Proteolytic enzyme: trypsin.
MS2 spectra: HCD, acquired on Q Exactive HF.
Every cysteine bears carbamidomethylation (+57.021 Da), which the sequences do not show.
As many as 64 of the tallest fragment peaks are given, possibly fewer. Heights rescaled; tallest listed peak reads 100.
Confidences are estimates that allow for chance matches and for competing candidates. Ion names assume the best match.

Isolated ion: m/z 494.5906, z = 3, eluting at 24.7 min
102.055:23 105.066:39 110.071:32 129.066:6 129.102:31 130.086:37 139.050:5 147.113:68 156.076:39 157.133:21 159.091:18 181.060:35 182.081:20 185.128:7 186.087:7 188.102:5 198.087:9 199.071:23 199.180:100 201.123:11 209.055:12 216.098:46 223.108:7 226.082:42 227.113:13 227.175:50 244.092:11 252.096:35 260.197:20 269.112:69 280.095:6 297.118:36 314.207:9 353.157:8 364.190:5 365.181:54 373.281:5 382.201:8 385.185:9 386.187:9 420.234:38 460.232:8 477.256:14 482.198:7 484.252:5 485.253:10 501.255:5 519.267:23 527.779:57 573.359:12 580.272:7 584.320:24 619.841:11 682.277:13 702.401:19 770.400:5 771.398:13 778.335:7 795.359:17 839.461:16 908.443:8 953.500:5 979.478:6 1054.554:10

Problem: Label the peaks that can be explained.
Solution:
| m/z | ion |
|---|---|
| 102.055 | a1 |
| 110.071 | immonium H |
| 129.102 | y1-H2O |
| 130.086 | y1-NH3 |
| 147.113 | y1 |
| 157.133 | internal AI-CO |
| 185.128 | internal AI |
| 186.087 | internal NA |
| 199.180 | internal LI-CO |
| 216.098 | a2 |
| 226.082 | b2-H2O |
| 227.175 | internal LI |
| 244.092 | b2 |
| 260.197 | y2 |
| 297.118 | b3-H2O |
| 353.157 | internal TNH |
| 373.281 | y3 |
| 420.234 | y7 2+ |
| 477.256 | y8 2+ |
| 482.198 | internal TNHE |
| 519.267 | y9-NH3 2+ |
| 527.779 | y9 2+ |
| 573.359 | y5 |
| 584.320 | y10 2+ |
| 619.841 | y11 2+ |
| 702.401 | y6 |
| 839.461 | y7 |
| 953.500 | y8 |
| 1054.554 | y9 |

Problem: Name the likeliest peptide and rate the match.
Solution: {"ENAITNHEAELIK": "confident, 99%"}

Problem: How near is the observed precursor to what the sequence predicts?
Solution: theoretical_mz=494.5913; error=-1.5 ppm.